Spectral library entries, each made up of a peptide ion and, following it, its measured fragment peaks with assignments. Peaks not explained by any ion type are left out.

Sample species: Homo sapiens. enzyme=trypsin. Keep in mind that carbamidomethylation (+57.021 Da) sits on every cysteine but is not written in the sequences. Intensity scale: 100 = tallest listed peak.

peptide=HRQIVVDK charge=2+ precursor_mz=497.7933
147.113	22	y1
244.130	4	y2-H2O
245.113	2	y2-NH3
262.140	26	y2
277.142	3	b2-NH3
294.166	3	b2
361.208	9	y3
422.225	2	b3
460.275	2	y4
488.783	5	precursor-H2O++
507.316	13	a4
518.283	1	b4-NH3
535.310	22	b4
606.384	22	a5
617.350	2	b5-NH3
634.378	47	b5
701.413	1	y6
705.452	18	a6
716.420	1	b6-NH3
733.448	30	b6
831.451	2	b7-NH3
848.474	51	b7
857.522	1	y7
994.576	100	precursor
Confidence: secure, 99%

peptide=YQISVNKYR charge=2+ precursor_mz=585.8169
158.092	2	y1-NH3
175.119	17	y1
201.123	3	IS internal
214.119	1	VN internal
214.155	3	QI-CO internal
242.149	3	QI internal
243.147	2	NK internal
264.134	3	a2
275.103	11	b2-NH3
292.129	43	b2
338.183	2	y2
405.212	3	b3
466.279	3	y3
495.280	6	y8-H2O++
563.298	3	y4-NH3
573.299	21	b5-H2O
577.307	2	precursor-NH3++
580.321	11	y4
679.389	10	y5
749.395	5	y6-NH3
766.421	74	y6
861.493	2	y7-H2O
862.479	6	y7-NH3
879.504	100	y7
990.540	24	y8-NH3
1007.564	9	y8
Confidence: secure, 99%